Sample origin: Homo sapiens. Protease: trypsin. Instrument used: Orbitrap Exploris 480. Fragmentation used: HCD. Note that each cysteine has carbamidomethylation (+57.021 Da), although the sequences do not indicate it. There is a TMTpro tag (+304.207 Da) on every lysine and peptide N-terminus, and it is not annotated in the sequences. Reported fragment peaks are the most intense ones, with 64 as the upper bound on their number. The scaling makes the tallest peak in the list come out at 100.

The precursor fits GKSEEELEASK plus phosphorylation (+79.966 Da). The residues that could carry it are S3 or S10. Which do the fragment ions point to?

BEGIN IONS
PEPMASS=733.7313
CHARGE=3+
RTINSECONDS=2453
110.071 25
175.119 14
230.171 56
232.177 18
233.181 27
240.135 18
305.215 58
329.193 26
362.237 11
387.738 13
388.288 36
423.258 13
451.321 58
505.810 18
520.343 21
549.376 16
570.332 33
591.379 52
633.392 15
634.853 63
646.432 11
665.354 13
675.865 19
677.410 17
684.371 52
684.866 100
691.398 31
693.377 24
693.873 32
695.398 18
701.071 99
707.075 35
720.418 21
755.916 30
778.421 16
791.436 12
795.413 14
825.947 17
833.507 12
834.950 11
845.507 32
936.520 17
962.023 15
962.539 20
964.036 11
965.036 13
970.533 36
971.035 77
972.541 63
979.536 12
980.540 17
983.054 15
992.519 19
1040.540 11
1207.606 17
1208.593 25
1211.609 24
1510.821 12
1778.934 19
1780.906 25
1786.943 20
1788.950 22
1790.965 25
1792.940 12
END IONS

The ion evidence from b5^2 at 570.332, b6^2 at 634.853 and b7^2 at 691.398 matches a modified S10 and not a modification on S3. The location is S10: GKSEEELEAS[+79.9663]K.

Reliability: 99%
Fragment ions:
305.215 intact tag
362.237 b1
451.321 y1
505.810 b4^2
520.343 y2-H3PO4
570.332 b5^2
591.379 y3-H3PO4
634.853 b6^2
691.398 b7^2
701.071 prec-H3PO4^3
720.418 y4-H3PO4
755.916 b8^2
791.436 b9^2
825.947 b10-H3PO4^2
833.507 y5-H3PO4
1510.821 b8